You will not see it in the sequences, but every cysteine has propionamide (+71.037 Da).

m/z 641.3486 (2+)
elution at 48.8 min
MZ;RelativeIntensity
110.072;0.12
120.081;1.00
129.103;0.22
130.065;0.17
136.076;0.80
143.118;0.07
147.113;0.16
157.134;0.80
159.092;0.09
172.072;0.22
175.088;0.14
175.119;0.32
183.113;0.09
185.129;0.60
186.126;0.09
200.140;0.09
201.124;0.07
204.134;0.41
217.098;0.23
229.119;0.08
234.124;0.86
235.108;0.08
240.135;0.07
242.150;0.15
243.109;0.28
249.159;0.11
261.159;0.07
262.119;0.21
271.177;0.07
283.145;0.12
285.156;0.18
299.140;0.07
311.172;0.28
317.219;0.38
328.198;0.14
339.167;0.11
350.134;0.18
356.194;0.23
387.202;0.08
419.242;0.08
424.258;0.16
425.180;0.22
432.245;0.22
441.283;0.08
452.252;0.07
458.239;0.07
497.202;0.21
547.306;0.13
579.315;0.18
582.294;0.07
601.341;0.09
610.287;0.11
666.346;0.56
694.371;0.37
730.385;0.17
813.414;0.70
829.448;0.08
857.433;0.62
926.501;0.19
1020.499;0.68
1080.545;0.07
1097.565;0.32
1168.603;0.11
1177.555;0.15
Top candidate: LAGNLFSFDIGK (confident)
PTMs: none; Elemental formula: C60H92N14O17; Calculated mass: 1280.6765 Da; Precursor mass error: +4.8 ppm; Explained intensity: 55%; Bonds covered: 11 of 11; Source protein: Polygalacturonase (PGIP2_5, A0ABU6ZUH5); Observed mass: 1280.683 Da; Residues whose order the peaks leave open: none
Fragment ions: 120.081 immonium F; 129.103 y1-H2O; 147.113 y1; 157.134 a2; 172.072 internal GN; 185.129 b2; 186.126 y2-H2O; 201.124 internal DI-CO; 204.134 y2; 217.098 internal FS-H2O; 229.119 internal DI; 235.108 internal FS; 242.150 b3; 243.109 internal AGN; 261.159 internal LF; 285.156 internal GNL; 317.219 y3; 328.198 a4; 339.167 b4-NH3; 350.134 internal SFD; 356.194 b4; 432.245 y4; 452.252 b5-NH3; 497.202 internal FSFD; 579.315 y5; 666.346 y6; 813.414 y7; 926.501 y8; 1080.545 y10-NH3; 1097.565 y10; 1168.603 y11

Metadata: The enzyme used for digestion was trypsin. Spectrometer: Q Exactive.